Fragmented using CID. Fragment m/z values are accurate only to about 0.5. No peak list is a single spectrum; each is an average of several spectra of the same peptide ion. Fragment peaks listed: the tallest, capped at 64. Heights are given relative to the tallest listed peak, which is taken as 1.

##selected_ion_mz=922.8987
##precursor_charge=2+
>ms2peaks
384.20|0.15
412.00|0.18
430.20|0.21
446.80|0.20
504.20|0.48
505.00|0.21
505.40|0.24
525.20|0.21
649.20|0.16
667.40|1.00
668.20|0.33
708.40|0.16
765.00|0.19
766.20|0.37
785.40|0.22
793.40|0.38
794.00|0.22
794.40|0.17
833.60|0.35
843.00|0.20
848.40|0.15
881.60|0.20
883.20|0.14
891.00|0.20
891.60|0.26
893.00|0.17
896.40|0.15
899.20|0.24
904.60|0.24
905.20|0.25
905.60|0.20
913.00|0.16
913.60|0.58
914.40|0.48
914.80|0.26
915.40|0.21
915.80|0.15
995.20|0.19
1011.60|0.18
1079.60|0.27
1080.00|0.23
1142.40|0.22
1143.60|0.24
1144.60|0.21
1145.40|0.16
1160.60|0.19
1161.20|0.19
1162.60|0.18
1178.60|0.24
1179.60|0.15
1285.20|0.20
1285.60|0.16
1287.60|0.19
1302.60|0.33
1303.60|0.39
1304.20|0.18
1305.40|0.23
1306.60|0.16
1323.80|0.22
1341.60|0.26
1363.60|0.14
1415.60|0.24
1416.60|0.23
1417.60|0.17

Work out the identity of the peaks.
504.20  y5+
667.40  y6+ +Y
766.20  y7+ +V
881.60  y8+ +D
1142.40  y10+ +M[+15.9949]N
1302.60  y11+ +C[+57.0215]
1415.60  y12+ +L
708.40  y12++
765.00  y13++ +I
793.40  y14++ +G
430.20  b5+
1079.60  b10+
1178.60  b11+ +V
1341.60  b12+ +Y
525.20  b6-H2O+
1160.60  b11-H2O+
913.60  precursor-H2O++
1179.60  b11+ isotope
1416.60  y12+ isotope

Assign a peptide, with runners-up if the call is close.
SGDGILC[+57.0215]M[+15.9949]NDVYGGTNR - 99%